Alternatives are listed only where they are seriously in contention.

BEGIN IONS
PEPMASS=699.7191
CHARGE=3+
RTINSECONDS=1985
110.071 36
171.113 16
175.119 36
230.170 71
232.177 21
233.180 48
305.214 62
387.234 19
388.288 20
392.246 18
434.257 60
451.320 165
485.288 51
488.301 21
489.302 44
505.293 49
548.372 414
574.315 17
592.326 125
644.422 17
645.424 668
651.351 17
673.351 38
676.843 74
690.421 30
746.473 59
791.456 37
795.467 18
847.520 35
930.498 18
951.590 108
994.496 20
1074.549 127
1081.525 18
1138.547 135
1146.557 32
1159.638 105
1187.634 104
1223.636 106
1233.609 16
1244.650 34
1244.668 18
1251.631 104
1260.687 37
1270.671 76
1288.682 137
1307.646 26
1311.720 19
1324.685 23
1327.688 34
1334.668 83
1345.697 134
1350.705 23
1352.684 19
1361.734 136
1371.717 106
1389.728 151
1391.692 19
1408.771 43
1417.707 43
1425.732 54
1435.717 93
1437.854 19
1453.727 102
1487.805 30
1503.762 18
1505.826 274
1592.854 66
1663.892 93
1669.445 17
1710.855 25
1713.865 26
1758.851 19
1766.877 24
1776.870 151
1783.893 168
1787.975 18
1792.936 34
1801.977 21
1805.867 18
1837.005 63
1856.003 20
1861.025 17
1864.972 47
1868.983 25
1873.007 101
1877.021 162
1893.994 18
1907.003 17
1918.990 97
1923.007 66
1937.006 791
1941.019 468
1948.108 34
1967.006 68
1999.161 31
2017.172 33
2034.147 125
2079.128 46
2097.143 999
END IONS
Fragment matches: {"175.119": "y1 +R", "951.590": "y6", "1311.720": "y10", "1408.771": "y11 +P", "1505.826": "y12 +P", "1592.854": "y13 +S", "1663.892": "y14 +A", "434.257": "b1 +(tmtpro)-E", "505.293": "b2 +A", "592.326": "b3 +S", "1146.557": "b9", "1487.805": "y12-H2O", "574.315": "b3-H2O", "2097.143": "p", "305.214": "whole tag"}
Proposed peptide: (tmtpro)-EASPPSSADK(tmtpro)SGLSR - 0.90
Mods: a TMTpro tag on the N-terminus and a TMTpro tag on K10
Explained intensity: 23%
Cleavages seen: 7 of 14
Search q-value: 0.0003
Observed mass: 2096.135 Da

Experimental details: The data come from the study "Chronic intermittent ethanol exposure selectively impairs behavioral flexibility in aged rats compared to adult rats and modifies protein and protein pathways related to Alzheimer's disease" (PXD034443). The sample is from Rattus norvegicus. Experimental condition: material: hippocampus; time: aged (70 weeks old at start); tmt mix: ethanol gavage and water gavage rats; fraction: 22. Digested with trypsin. MS used: Q Exactive HF.